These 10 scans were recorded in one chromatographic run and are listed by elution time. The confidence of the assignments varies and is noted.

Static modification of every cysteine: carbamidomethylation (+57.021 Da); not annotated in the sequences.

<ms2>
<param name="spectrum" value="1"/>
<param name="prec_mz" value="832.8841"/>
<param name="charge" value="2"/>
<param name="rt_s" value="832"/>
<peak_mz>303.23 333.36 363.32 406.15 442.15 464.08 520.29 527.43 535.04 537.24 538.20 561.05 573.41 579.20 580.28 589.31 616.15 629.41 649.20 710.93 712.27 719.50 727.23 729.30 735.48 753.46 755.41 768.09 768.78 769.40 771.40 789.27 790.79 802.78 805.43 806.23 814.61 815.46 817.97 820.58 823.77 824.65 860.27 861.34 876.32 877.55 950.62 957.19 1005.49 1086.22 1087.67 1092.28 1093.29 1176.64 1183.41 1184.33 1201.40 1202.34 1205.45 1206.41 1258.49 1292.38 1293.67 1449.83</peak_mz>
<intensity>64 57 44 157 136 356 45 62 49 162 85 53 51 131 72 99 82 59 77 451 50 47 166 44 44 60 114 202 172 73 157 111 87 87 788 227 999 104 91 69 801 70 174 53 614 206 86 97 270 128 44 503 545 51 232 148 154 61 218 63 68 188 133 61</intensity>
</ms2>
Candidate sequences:
1. EDKSLSEAPEDTSTR (prob. 0.99)
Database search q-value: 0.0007
Labelled peaks:
823.77,prec-H2O++
805.43,y7+
876.32,y8+
1092.28,y10+
710.93,y13++
464.08,y4+
1005.49,y9+
1183.41,b11-H2O+
806.23,y7+ M+1
1205.45,y11+
1292.38,y12+
860.27,b8+
768.78,y14++
1201.40,b11+
1184.33,b11-H2O+ M+1
442.15,b4-H2O+
579.20,y5+
1086.22,b10+
789.27,b7+
957.19,b9+
1206.41,y11+ M+1
1202.34,b11+ M+1
561.05,y5-H2O+
861.34,b8+ M+1
573.41,b5+
363.32,y3+

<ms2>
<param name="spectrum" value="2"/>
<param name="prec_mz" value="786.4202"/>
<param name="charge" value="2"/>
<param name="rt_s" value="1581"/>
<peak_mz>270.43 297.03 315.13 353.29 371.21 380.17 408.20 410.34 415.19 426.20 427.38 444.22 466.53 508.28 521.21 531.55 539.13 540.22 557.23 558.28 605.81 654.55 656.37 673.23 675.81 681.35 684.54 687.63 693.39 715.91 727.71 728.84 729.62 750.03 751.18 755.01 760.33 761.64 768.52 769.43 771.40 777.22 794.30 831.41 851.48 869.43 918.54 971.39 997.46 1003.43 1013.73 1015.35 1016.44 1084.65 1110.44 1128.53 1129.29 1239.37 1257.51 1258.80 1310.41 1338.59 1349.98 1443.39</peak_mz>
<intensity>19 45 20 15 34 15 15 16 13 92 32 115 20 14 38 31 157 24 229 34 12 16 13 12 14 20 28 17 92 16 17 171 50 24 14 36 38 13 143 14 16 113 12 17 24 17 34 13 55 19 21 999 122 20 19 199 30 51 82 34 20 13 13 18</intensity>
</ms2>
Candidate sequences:
1. DAKEIPSATQSPISK (prob. 0.99)
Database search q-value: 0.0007
Labelled peaks:
1015.35,y10+
557.23,b5+
1128.53,y11+ or b11+
728.84,y14++
539.13,b5-H2O+
1016.44,y10+ M+1
444.22,y4+ or b4+
777.22,prec-H2O++
426.20,b4-H2O+ or y4-H2O+
693.39,y13++
1257.51,y12+
997.46,y10-H2O+
297.03,b3-H2O+
760.33,y7+
521.21,b10++
558.28,b5+ M+1
371.21,b7++
918.54,y9+
684.54,y13-H2O++

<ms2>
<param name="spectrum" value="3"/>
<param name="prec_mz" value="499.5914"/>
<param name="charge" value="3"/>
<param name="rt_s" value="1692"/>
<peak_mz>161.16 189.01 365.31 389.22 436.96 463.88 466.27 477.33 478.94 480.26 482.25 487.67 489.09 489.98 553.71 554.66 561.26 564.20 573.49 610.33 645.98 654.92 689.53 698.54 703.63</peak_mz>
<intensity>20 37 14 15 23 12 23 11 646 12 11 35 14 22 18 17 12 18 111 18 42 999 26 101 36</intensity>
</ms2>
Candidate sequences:
1. TSYETADKVLQNK (prob. 0.90)
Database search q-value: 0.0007
Labelled peaks:
654.92,y11++
573.49,y10++
698.54,y12++
645.98,y11-H2O++
189.01,b2+
689.53,y12-H2O++
466.27,y12+++
436.96,y11+++
161.16,a2+

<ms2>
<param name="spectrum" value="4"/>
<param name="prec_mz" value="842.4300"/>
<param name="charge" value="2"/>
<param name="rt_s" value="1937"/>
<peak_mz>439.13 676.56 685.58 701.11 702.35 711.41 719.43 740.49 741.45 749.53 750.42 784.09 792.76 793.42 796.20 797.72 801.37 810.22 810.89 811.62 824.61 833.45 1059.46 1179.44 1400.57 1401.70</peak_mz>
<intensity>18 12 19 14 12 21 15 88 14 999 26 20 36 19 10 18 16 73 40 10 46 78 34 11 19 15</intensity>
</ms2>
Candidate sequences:
1. VSPPEDEEVKNLAEK (prob. 0.90)
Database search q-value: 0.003
Labelled peaks:
749.53,y13++
740.49,y13-H2O++
833.45,prec-H2O++
792.76,y14++
1059.46,y9+

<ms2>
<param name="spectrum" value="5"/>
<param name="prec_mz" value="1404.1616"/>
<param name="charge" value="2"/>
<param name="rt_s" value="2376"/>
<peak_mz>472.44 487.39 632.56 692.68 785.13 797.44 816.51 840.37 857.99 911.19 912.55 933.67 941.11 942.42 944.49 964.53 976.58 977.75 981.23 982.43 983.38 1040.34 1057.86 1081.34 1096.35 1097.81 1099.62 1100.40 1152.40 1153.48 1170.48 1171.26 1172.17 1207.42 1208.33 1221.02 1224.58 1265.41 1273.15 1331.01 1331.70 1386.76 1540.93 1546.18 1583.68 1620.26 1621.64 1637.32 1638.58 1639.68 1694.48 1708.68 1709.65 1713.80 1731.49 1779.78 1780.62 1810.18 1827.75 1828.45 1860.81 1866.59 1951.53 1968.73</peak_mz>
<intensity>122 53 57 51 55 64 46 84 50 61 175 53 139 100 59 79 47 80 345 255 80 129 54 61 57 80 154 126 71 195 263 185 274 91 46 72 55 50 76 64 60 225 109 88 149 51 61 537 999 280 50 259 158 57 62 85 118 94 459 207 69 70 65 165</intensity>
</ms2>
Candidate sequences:
1. KIIEENITSAAPSNDQDGEYCPEVK (prob. 0.99)
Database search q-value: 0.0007
Labelled peaks:
1637.32,y14+
981.23,y8+
1170.48,b11+
1708.68,y15+
1153.48,b11-NH3+
1709.65,y15+ M+1
1099.62,b10+
1583.68,b15+
472.44,y4+
942.42,b18++
1207.42,y10-NH3+
1779.78,y16+
840.37,b7+
1097.81,y20++
1152.40,b11-H2O+
1866.59,y17+
1081.34,b10-H2O+
1096.35,y9+
1224.58,y10+
1208.33,y10-NH3+ M+1

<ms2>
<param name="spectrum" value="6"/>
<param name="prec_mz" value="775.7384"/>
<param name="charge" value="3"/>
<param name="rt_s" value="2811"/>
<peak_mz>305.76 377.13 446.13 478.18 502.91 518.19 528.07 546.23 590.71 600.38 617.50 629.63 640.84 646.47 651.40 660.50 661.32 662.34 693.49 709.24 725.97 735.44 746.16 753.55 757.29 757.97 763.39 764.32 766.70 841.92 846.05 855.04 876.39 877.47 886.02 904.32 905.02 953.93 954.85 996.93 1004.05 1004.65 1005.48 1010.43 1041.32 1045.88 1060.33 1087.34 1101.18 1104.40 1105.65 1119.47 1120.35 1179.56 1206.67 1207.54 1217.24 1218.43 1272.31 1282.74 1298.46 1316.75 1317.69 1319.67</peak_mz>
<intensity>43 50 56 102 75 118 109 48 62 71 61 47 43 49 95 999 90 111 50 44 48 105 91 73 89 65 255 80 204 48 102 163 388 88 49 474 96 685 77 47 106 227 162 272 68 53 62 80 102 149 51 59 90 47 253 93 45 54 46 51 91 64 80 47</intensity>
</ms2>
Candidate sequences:
1. YAALVVEPTSDGNYVTKQELK (prob. 0.90)
Labelled peaks:
953.93,y17++
904.32,y16++
1010.43,y18++
855.04,y15++
1104.40,y9-H2O+
518.19,b5+
905.02,b17++
746.16,y6+ or b7+
1317.69,b13+
1045.88,y19++
1179.56,y10+
305.76,b3+

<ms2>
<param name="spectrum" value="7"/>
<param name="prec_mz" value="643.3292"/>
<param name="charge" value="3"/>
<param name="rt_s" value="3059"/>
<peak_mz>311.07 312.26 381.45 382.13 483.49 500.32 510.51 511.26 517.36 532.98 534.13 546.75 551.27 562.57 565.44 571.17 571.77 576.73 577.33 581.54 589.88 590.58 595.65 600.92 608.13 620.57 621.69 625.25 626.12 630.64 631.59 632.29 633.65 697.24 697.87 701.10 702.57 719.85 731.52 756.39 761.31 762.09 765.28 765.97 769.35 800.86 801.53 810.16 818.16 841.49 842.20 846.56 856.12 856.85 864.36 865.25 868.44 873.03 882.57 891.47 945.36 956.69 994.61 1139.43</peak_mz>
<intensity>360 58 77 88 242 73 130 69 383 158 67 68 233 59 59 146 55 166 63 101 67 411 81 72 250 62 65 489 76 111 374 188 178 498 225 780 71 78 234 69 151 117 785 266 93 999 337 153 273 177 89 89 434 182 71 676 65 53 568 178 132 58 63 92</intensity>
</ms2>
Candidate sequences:
1. QAQAEDALRVDVDQLEK (prob. 0.99)
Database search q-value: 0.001
Labelled peaks:
800.86,y14++
765.28,y13++
701.10,y12++
865.25,y15++
882.57,b16-H2O++
697.24,b7-NH3+ or b13-H2O++
625.25,b6-H2O+
590.58,b11-H2O++
517.36,y4+
818.16,b15-H2O++
608.13,y10++
483.49,b9-H2O++
731.52,y6+
551.27,y9++
632.29,y5+
891.47,b16++ or y16-H2O++
532.98,b10-H2O++
945.36,y8+
846.56,y7+
382.13,b4-NH3+
626.12,b6-H2O+ M+1
600.92,y16+++
756.39,y13-H2O++

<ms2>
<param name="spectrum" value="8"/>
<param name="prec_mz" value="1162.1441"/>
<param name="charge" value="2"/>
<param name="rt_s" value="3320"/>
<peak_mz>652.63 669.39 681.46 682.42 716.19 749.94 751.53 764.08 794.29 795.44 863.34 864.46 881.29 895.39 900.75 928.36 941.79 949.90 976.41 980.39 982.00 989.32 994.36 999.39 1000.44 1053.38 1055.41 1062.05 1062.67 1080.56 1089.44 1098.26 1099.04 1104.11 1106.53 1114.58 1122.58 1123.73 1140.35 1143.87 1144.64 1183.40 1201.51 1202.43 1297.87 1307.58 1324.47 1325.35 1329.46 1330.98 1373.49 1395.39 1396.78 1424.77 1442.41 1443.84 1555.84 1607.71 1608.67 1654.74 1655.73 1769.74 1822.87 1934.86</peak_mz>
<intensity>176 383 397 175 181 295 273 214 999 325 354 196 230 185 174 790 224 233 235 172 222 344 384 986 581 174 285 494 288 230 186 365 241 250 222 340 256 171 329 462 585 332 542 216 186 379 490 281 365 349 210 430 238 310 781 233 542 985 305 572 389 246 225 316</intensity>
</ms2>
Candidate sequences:
1. (ac)-GTPQKDVIIKSDAPDTLLLEK (prob. 0.99)
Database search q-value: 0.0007
Labelled peaks:
999.39,y9+
1607.71,b15+
928.36,y8+
1442.41,y13+
1000.44,y9+ M+1
1654.74,y15+
1555.84,y14+
1201.51,y11+
1062.05,y19++
1324.47,b12+
1395.39,b13+
1655.73,y15+ M+1
994.36,b9+
669.39,b6+
1329.46,y12+
863.34,b8-H2O+
1114.58,y10+
1934.86,b18+
1608.67,b15+ M+1
1325.35,b12+ M+1
1122.58,b10+
1769.74,y16+
976.41,b9-H2O+
949.90,y17++
881.29,b8+
1202.43,y11+ M+1
864.46,b8-H2O+ M+1
716.19,y6+
1123.73,b10+ M+1

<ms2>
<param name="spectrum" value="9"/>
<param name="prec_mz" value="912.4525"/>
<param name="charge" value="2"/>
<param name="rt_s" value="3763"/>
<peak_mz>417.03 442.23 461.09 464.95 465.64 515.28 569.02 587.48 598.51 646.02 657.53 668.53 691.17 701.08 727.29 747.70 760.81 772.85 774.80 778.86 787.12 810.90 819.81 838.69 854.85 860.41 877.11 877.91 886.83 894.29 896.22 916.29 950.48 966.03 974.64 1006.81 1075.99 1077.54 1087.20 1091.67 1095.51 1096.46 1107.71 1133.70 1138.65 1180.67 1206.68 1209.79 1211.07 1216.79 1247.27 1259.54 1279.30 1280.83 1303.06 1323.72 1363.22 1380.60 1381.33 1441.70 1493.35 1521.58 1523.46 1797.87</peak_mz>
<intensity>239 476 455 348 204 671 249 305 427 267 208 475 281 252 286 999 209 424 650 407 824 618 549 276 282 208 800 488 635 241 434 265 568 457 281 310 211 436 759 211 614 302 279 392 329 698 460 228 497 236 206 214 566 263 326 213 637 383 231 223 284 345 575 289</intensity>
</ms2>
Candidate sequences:
1. DSQITAIEKTFEDAQK (prob. 0.99)
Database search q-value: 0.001
Labelled peaks:
1087.20,b10+
1363.22,b12+
1095.51,y9+
1279.30,y11+
966.03,y8+
461.09,y4+
1380.60,y12+
1096.46,y9+ M+1
1493.35,y13+
854.85,y15++
701.08,a7+

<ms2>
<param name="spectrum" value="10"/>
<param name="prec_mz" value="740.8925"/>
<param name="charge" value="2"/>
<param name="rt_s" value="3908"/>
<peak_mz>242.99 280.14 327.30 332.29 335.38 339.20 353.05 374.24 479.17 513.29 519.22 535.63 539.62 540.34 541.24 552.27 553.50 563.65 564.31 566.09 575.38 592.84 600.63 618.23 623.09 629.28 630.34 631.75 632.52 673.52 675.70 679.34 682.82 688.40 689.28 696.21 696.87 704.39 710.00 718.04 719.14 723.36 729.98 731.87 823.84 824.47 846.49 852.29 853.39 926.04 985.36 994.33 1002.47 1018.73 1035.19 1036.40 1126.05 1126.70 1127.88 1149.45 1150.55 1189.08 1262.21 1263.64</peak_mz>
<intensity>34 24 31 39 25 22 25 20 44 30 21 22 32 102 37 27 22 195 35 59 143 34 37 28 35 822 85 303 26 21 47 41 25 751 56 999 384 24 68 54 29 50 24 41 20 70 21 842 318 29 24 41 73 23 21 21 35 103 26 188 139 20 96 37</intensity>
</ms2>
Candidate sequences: none found

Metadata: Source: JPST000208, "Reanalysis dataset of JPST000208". Material from Homo sapiens was analysed. Experimental condition: material: cultured cells; health: colorectal cancer; mixed cell lines: SW480 (non-metastatic) and SW620 (metastatic). For digestion, trypsin was used. Recorded on LTQ Orbitrap Velos. Fragment tolerance: 0.5 m/z.